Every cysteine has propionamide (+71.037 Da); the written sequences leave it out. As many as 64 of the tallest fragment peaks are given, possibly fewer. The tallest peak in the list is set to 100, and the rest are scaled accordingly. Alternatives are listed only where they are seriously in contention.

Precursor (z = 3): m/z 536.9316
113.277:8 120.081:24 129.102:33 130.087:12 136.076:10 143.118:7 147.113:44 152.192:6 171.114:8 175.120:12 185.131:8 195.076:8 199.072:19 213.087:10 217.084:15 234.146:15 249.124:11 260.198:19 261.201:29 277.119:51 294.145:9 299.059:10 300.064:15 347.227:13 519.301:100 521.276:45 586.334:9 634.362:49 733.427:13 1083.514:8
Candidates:
  ETVSEESNVLCLSK 90%
Modified residues: only the fixed ones
Chemical formula: C66H113N17O27S
Share of listed intensity explained: 38%
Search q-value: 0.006
Source protein: Elongation factor 2 (EEF2, Q3SYU2)
Species: Bos taurus
Precursor neutral mass: 1607.773 Da
Residues the ladder does not order: E1-N8
Fragment annotation: y1-H2O (129.102), y1-NH3 (130.087), y1 (147.113), b2-H2O (213.087), y2 (234.146), y3 (347.227), y4 (521.276), y5 (634.362), y6 (733.427)

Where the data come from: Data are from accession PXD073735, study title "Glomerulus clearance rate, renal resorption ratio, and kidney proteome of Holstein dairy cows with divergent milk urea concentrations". Source organism: Bos taurus. Sample details: strain: German Holstein; material: kidney cortex and medulla; medium: total mixed ration, 15% crude protein. The proteins underwent trypsin digestion. Instrument for these spectra: Q Exactive HF.